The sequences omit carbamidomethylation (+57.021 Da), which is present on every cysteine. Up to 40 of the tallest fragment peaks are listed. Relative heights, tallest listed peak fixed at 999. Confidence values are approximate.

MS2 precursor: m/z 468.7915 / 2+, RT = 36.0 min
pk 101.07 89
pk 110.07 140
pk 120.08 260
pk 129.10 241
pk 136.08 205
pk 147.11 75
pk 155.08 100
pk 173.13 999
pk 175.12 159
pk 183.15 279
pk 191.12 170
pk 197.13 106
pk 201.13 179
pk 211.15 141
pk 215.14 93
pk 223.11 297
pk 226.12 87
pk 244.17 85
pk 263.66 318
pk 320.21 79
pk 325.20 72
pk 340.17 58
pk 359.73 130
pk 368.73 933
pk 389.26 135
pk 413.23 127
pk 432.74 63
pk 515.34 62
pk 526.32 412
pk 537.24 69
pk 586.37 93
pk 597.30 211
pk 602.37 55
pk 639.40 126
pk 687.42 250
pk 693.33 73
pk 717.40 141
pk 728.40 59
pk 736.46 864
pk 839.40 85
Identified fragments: 175.12: y1; 389.26: y3; 526.32: y4; 263.66: y4 2+; 639.40: y5; 320.21: y5 2+; 736.46: y6; 368.73: y6 2+; 201.13: b2; 359.73: y6-H2O 2+; 173.13: a2; 183.15: internal PL-CO; 197.13: internal VP; 211.15: internal PL; 215.14: internal TL; 110.07: H immonium
Possible peptides: {"TVPLHTLR": "very strong, 99%"}
Chemical formula: C42H73N13O11
Theoretical neutral mass: 935.5553 Da
Precursor error: +14.1 ppm
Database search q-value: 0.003
Order not fixed by the main ion series: T1-V2, T6-L7

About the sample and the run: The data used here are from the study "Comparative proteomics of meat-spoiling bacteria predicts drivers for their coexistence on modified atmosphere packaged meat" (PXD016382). Recorded for this sample: material: bacterial cells; medium: meat simulation medium; time: exponential growth phase. Digestion protease: trypsin. Instrument: Q Exactive HF-X, HCD.